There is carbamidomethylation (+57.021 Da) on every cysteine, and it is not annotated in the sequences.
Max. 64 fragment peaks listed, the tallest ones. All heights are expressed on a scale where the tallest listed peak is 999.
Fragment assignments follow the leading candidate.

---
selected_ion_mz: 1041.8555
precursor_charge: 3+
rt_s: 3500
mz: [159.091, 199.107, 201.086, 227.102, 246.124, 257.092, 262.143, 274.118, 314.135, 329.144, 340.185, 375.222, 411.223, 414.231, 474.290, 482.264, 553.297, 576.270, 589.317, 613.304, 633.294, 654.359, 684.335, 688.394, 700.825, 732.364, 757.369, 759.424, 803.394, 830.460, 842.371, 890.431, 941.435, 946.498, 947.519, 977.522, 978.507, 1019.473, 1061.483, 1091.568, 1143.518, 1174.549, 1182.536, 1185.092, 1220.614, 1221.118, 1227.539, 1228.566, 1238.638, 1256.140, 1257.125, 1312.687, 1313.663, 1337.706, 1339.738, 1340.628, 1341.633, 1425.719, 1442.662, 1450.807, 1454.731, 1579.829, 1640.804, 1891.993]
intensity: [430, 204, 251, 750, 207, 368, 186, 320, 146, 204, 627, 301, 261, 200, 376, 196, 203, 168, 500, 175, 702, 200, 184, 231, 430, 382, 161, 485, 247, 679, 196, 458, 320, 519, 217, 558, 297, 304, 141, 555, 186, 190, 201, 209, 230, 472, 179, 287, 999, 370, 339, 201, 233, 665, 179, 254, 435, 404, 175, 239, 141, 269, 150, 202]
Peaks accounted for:
159.091,imm W
199.107,int. PE-28
227.102,int. PE
246.124,a2
262.143,y2
274.118,b2
314.135,int. SPE
340.185,int. PEL
375.222,y3
411.223,int. PELA
474.290,y4
553.297,int. PELAAA
589.317,y5
613.304,b5
684.335,b6
688.394,y6
759.424,y7
830.460,y8
946.498,y16-18^2
977.522,y9
1091.568,y10
1174.549,b20-17^2
1185.092,y20^2
1220.614,y21^2
1221.118,y21^2 isotope
1238.638,y11
1256.140,y22^2
1312.687,y23^2
1337.706,y12
1425.719,y25^2
1450.807,y13
1579.829,y14
1891.993,y16-18
Candidate sequences:
1. WSPELAAACEVW[+15.9949]KEIVFNFAAVDVLDK (confidence 65%)
Neutral mass: 3122.545 Da

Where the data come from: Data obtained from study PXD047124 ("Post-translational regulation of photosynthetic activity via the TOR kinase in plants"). The sample originates from Nicotiana benthamiana. Recorded for this sample: material: leaf; treatment: biotin labelling; time: 30 min; extract: streptavidin enrichment of biotinylated proteins. For digestion, trypsin was used. The mass spectrometer used was Q Exactive, with HCD as the fragmentation method.